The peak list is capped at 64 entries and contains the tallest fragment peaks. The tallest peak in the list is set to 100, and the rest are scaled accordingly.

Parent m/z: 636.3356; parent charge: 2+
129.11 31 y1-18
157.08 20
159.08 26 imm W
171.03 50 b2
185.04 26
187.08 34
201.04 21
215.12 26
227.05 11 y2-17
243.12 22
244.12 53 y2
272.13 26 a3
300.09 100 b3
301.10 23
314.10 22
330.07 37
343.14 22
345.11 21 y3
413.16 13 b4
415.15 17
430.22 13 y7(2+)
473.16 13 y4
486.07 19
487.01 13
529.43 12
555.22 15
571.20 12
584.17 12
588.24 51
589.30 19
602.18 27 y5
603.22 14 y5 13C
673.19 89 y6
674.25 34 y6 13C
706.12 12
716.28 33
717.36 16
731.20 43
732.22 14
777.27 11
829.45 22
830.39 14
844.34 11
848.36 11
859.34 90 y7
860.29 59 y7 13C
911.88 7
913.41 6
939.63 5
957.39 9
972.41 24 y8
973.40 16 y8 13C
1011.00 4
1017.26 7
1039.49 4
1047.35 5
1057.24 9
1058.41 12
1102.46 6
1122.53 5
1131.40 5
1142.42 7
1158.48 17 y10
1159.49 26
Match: LGELWAEQTPK (0.99)
Modifications: none
Formula: C58H90N14O18
Theoretical neutral mass: 1270.6558 Da
Error: +0.7 ppm
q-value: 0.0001
Neutral mass: 1270.657 Da
Order not fixed by the main ion series: P10-K11

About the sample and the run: Sample source (organism): Xenopus laevis. The sample: material: egg extract; extract: biotinylated H3.3 N-terminal tail peptide pull-down, streptavidin beads. The digesting enzyme was trypsin. MS2 spectra: HCD, acquired on Orbitrap Fusion. Fragment masses are of low resolution, good to about 0.5 m/z.